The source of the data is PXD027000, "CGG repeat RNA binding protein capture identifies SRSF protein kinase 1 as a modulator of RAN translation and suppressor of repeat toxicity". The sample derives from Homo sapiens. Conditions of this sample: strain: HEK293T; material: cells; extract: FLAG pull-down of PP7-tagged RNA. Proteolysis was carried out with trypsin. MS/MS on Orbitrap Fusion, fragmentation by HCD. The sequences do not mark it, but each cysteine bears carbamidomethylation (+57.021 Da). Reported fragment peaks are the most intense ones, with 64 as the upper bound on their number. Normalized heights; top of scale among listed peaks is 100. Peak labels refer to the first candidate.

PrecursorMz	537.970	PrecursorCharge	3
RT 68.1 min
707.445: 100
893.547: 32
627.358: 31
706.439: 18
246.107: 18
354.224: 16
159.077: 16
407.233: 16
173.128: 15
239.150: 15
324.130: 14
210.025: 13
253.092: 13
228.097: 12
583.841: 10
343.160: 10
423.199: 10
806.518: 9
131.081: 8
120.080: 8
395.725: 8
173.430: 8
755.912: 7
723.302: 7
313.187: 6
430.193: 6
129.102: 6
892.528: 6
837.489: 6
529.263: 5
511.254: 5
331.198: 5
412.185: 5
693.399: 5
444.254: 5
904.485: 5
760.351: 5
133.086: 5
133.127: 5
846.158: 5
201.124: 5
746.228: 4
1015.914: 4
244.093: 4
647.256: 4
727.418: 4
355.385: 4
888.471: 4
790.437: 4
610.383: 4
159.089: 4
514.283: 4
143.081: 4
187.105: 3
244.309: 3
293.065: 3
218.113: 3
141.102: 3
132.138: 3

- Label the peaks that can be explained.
  y(3) at 407.233; y(5) at 610.383; y(6) at 707.445; y(6)²⁺ at 354.224; y(7) at 806.518; y(8) at 893.547; y(11)²⁺ at 583.841; y(12)²⁺ at 627.358; y(14)²⁺ at 727.418; y(15)²⁺ at 755.912; b(2) at 159.077; b(3) at 246.107; b(3)-H2O at 228.097; a(2) at 131.081; a(3) at 218.113; internal-SI-CO at 173.128; internal-SI at 201.124

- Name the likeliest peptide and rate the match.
  1) TGSISSSVSVPAK[Label:2H(4)]PER[Label:13C(6)] | secure, 99%

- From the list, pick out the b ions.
  b2 and b3.